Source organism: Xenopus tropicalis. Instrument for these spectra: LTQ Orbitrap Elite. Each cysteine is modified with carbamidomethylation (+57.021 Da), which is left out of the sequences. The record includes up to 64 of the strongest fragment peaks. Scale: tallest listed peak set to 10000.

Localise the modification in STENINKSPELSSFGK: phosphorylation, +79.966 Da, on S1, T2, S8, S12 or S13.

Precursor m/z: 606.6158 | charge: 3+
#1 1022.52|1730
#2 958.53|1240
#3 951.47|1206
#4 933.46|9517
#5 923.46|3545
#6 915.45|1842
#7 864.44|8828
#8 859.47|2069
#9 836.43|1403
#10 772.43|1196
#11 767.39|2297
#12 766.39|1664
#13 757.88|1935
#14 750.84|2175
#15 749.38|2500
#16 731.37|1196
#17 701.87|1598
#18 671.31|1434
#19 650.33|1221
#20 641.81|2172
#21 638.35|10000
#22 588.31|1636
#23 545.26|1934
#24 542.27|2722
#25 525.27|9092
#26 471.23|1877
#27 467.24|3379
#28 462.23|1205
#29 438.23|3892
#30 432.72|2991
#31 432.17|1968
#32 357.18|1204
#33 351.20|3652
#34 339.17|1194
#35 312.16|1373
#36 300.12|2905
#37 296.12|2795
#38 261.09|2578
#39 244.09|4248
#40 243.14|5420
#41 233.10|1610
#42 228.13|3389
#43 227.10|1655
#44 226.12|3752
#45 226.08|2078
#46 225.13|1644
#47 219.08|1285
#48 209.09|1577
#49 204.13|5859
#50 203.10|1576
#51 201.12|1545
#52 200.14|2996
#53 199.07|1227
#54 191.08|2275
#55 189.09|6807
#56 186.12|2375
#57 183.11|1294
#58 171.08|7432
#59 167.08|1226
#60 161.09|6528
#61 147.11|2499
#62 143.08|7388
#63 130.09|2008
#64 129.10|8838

Checked against y5 at 525.27, y6 at 638.35 and y8 at 864.44: S8 fits, no fit for S12. What is seen for y5 at 525.27, y6 at 638.35 and y8 at 864.44 fits S8 and does not fit S13. Placement on S8 fits b2 at 189.09, b4 at 432.17 and b5 at 545.26; placement on T2 does not. The modification lies on S8, hence STENINKS(+79.97)PELSSFGK.

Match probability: 99%
Fragment annotation: [(129.10, "y1-H2O"), (130.09, "y1-NH3"), (147.11, "y1"), (161.09, "a2"), (171.08, "b2-H2O"), (183.11, "internal LS-H2O"), (186.12, "y2-H2O"), (189.09, "b2"), (200.14, "internal NI-CO"), (201.12, "internal LS"), (204.13, "y2"), (209.09, "internal PE-H2O"), (226.08, "internal EN-H2O"), (227.10, "internal PE"), (228.13, "internal NI"), (243.14, "internal NK"), (244.09, "internal EN"), (300.12, "b3-H2O"), (339.17, "internal ENI-H2O"), (351.20, "y3"), (357.18, "internal ENI"), (432.17, "b4"), (432.72, "y8^2"), (438.23, "y4"), (467.24, "y9-H3PO4^2"), (525.27, "y5"), (545.26, "b5"), (588.31, "y11-H3PO4^2"), (638.35, "y6"), (641.81, "b12-H3PO4^2"), (701.87, "y13-H3PO4^2"), (749.38, "y7-H2O"), (766.39, "y14-H3PO4^2"), (767.39, "y7"), (864.44, "y8"), (933.46, "y9-H3PO4")]